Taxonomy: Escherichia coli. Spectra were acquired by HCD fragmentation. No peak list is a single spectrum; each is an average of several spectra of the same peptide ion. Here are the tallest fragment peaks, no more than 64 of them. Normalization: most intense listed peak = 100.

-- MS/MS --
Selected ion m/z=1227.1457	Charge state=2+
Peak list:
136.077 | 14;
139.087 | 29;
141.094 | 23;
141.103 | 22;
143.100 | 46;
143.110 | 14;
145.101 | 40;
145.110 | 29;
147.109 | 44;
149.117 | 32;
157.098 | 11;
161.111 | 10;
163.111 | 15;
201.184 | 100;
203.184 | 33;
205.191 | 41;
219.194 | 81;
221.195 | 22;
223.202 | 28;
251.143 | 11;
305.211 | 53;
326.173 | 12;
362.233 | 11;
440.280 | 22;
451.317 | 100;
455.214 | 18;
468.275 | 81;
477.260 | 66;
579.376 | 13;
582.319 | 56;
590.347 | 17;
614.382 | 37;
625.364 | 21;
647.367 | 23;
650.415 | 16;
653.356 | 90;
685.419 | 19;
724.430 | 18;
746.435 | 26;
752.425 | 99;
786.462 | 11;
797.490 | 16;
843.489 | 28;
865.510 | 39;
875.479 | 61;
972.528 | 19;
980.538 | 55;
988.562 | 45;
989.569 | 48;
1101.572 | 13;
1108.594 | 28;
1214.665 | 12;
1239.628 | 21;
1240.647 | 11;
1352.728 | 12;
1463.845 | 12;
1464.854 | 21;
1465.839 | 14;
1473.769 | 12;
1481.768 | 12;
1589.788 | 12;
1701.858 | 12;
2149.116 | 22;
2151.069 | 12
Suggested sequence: (itraq8)-YNAVIDQMLEEGTAYK(itraq8) [0.99]
Modified residues: an iTRAQ 8-plex tag on the N-terminus and an iTRAQ 8-plex tag on K16
Molecular formula: C95[13C]14H173N25[15N]2O34S
Backbone bonds with an ion: 15 of 15
Organism: Escherichia coli
Order not fixed by the main ion series: none
Peak assignments:
  136.077 imm(Y)
  305.211 whole tag
  440.280 a1+
  451.317 y1+
  468.275 b1+
  582.319 b2+
  614.382 y2+
  625.364 a3+
  653.356 b3+
  685.419 y3+
  724.430 a4+
  752.425 b4+
  786.462 y4+
  843.489 y5+
  865.510 b5+
  972.528 y6+
  980.538 b6+
  1101.572 y7+
  1108.594 b7+
  1214.665 y8+
  1239.628 b8+
  1240.647 b8+ iso1
  1352.728 b9+
  1473.769 y10+
  1481.768 b10+
  1701.858 y12+